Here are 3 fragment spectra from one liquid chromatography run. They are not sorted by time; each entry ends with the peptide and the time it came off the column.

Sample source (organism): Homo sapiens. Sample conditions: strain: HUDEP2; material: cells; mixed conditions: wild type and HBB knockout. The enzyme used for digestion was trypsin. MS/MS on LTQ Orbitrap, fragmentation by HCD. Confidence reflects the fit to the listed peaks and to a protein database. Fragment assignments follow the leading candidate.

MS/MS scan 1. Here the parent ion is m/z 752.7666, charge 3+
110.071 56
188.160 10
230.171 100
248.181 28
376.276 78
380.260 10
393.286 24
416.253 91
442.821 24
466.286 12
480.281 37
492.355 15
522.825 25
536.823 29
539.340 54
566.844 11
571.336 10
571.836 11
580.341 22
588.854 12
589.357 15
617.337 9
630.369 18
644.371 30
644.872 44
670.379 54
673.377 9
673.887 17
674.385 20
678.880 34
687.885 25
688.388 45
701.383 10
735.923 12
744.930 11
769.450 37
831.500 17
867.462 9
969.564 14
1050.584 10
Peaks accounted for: 376.276 y1 +K[TMT6plex], 539.340 y2 +Y, 670.379 y3 +M, 769.450 y4 +V, 969.564 y6 +SI, 831.500 b3 +[TMT6plex]-EK[TMT6plex]D, 416.253 b3++, 480.281 b4++ +Q, 536.823 b5++ +L, 580.341 b6++ +S, 644.371 b7++ +Q, 687.885 b8++ +S, 571.336 b6-H2O++, 678.880 b8-H2O++, 230.171 whole tag, 571.836 b6-H2O++ iso1, 644.872 b7++ iso1
First choice: [TMT6plex]-EK[TMT6plex]DQLSQSIVMYK[TMT6plex]
Confidence: high, 99%
Alternative assignments: -
RT (min): 81.6

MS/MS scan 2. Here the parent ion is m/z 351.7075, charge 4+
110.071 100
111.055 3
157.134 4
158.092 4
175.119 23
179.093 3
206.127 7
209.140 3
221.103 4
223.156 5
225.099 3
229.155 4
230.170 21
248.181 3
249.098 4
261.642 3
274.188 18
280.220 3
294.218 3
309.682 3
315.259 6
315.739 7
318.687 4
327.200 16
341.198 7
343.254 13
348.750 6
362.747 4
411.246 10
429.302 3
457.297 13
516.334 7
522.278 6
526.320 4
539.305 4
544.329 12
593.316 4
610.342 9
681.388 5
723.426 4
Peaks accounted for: 175.119 y1 +R, 274.188 y2 +V, 411.246 y3 +H, 206.127 y3++, 539.305 y4 +Q, 610.342 y5 +A, 723.426 y6 +L, 343.254 b1 +[TMT6plex]-L, 457.297 b2 +N, 544.329 b3 +S, 681.388 b4 +H, 341.198 b4++, 158.092 y1-NH3, 522.278 y4-NH3, 261.642 y4-NH3++, 593.316 y5-NH3, 526.320 b3-H2O, 315.259 a1, 429.302 a2, 516.334 a3, 225.099 int. SH, 110.071 immonium H, 230.170 whole tag
First choice: [TMT6plex]-LNSHLAQHVR
Confidence: high, 99%
Alternative assignments: -
RT (min): 31.4

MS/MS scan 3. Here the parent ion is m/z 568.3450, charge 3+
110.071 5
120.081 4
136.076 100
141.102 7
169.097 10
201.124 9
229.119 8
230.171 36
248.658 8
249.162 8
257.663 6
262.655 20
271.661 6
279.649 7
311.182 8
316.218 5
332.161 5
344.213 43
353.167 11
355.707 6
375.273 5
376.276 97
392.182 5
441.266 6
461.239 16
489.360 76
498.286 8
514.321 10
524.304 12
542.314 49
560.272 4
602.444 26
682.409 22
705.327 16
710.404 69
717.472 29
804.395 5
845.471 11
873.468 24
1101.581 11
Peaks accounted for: 376.276 y1 +K[TMT6plex], 489.360 y2 +L, 602.444 y3 +L, 717.472 y4 +D, 344.213 b1 +[TMT6plex]-N, 441.266 b2 +P, 542.314 b3 +T, 710.404 b5 +PA, 873.468 b6 +Y, 1101.581 b8 +LD, 524.304 b3-H2O, 316.218 a1, 514.321 a3, 682.409 a5, 845.471 a6, 141.102 int. PA-CO, 169.097 int. PA, 201.124 int. LD-CO, 229.119 int. LD, 332.161 int. PAY, 392.182 int. YLD, 560.272 int. PAYLD, 136.076 immonium Y, 230.171 whole tag
First choice: [TMT6plex]-NPTPAYLDLLK[TMT6plex]
Confidence: high, 99%
Alternative assignments: -
RT (min): 106.4